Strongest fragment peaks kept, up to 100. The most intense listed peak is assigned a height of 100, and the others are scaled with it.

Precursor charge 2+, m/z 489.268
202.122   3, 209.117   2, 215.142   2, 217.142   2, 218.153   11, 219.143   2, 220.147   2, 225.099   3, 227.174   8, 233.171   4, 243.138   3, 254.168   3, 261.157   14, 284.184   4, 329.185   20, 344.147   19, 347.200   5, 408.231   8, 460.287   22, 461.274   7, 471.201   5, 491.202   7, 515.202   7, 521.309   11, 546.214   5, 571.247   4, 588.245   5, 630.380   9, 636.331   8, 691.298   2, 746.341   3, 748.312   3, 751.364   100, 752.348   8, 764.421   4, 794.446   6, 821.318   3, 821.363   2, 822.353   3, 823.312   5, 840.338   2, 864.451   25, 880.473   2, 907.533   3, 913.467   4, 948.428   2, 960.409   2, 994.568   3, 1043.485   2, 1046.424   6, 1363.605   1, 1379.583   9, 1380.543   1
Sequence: LLDDLFNK, very strong, 99%
Modified residues: none
Formula: C45H72N10O14
Cleavages seen: 6 of 7
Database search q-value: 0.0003
Order not shown by the fragments: N7-K8
Peaks accounted for:
  261.157 y2
  408.231 y3
  521.309 y4
  636.331 y5
  751.364 y6
  864.451 y7
  227.174 b2
  344.147 int(LDD)

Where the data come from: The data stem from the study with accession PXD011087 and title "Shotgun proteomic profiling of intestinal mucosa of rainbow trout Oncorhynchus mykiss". Sample origin: Oncorhynchus mykiss. Proteolysis was carried out with trypsin. Instrument for these spectra: TripleTOF 5600.